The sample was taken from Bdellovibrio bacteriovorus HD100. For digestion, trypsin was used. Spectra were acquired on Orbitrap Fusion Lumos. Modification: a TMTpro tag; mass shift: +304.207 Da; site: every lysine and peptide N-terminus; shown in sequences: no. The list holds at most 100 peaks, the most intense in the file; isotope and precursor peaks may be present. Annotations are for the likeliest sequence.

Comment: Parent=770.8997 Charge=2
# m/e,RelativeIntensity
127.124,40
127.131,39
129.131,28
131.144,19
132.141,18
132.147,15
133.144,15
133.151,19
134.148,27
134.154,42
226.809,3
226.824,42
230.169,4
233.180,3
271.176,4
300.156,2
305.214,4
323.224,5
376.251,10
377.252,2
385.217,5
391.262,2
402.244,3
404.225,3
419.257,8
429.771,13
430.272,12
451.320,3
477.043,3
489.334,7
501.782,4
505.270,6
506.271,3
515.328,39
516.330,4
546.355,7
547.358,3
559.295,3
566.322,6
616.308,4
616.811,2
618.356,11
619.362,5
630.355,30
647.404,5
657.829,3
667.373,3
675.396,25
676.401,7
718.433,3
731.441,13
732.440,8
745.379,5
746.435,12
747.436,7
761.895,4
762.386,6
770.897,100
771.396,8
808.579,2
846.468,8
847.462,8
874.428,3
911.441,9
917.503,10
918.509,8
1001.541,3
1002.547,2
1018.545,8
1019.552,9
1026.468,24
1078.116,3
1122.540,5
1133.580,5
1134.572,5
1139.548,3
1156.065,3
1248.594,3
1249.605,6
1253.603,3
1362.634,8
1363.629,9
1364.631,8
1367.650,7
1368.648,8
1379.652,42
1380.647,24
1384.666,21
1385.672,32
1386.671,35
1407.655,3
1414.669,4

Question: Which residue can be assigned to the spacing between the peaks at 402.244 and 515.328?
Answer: The spacing of 113.084 matches leucine or isoleucine (L/I), whose residue mass is 113.084.

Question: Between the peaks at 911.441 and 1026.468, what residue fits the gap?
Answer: A difference of 115.027 is observed; it matches aspartate (D), residue mass 115.027.

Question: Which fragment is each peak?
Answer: tag reporter at 127.124, tag reporter at 127.131, tag reporter at 129.131, tag reporter at 131.144, tag reporter at 132.141, tag reporter at 132.147, tag reporter at 133.144, tag reporter at 133.151, tag reporter at 134.148, tag reporter at 134.154, y2-NH3 at 271.176, cleaved tag at 305.214, y3-NH3 at 385.217, a1 at 391.262, y3 at 402.244, b1 at 419.257, y4 at 515.328, y4 isotope at 516.330, b2 at 566.322, y5 at 630.355, b3 at 667.373, y6 at 745.379, p-H2O++ at 761.895, p-NH3++ at 762.386, p++ at 770.897, p++ isotope at 771.396, y7 at 874.428, b5 at 911.441, b6 at 1026.468, y9 at 1122.540, b7 at 1139.548, b8 at 1253.603

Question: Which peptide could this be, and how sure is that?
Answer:
1. NFTEDDINLR 0.99

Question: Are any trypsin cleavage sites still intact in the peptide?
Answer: None present.

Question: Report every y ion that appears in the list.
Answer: y3, y4, y5, y6, y7 and y9.

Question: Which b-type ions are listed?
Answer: b1, b2, b3, b5, b6, b7 and b8.

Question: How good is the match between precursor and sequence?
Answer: By calculation the m/z is 770.9000, which means an error of -0.3 ppm.